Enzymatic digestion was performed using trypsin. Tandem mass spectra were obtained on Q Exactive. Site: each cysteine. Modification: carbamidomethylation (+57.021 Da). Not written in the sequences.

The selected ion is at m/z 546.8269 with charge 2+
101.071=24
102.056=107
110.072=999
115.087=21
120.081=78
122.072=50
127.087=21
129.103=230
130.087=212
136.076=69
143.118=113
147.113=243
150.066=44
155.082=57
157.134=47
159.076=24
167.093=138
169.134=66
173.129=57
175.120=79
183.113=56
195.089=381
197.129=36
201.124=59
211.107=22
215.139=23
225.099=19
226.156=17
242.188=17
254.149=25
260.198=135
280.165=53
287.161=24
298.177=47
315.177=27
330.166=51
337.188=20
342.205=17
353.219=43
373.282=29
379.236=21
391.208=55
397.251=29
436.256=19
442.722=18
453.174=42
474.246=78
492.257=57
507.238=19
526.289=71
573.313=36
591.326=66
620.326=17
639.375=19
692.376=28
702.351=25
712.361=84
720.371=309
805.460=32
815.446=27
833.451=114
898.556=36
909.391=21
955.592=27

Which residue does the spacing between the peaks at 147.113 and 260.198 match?
A gap of 113.085 fits leucine or isoleucine (L/I), residue mass 113.084.

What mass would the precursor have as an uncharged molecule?
Multiplying (m/z − 1.00728) by 2 gives a neutral mass of 1091.639 Da.

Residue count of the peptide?
The peptide is 10 residues long.

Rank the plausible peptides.
- HGPVTVELLK: 99%

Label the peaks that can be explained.
m/z 147.113: y(1) +K
m/z 260.198: y(2) +L
m/z 373.282: y(3) +L
m/z 898.556: y(8)
m/z 955.592: y(9) +G
m/z 195.089: b(2) +HG
m/z 391.208: b(4) +PV
m/z 492.257: b(5) +T
m/z 591.326: b(6) +V
m/z 720.371: b(7) +E
m/z 833.451: b(8) +L
m/z 129.103: y(1)-H2O
m/z 130.087: y(1)-NH3
m/z 242.188: y(2)-H2O
m/z 474.246: b(5)-H2O
m/z 573.313: b(6)-H2O
m/z 287.161: b(6)-H2O²⁺
m/z 702.351: b(7)-H2O
m/z 815.446: b(8)-H2O
m/z 167.093: a(2)
m/z 692.376: a(7)
m/z 805.460: a(8)
m/z 127.087: internal GP-CO
m/z 155.082: internal GP
m/z 169.134: internal PV-CO
m/z 173.129: internal VT-CO
m/z 183.113: internal VT-H2O
m/z 197.129: internal PV
m/z 201.124: internal VT
m/z 254.149: internal GPV
m/z 280.165: internal PVT-H2O
m/z 298.177: internal PVT
m/z 330.166: internal TVE
m/z 342.205: internal VEL
m/z 526.289: internal PVTVE
m/z 639.375: internal PVTVEL
m/z 102.056: imm(E)
m/z 110.072: imm(H)

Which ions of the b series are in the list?
b2, b4, b5, b6, b7 and b8.

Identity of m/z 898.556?
The peak at m/z 898.556 comes from y(8), that is, the last 8 residues (PVTVELLK), charge 1+.

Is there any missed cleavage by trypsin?
No missed cleavages.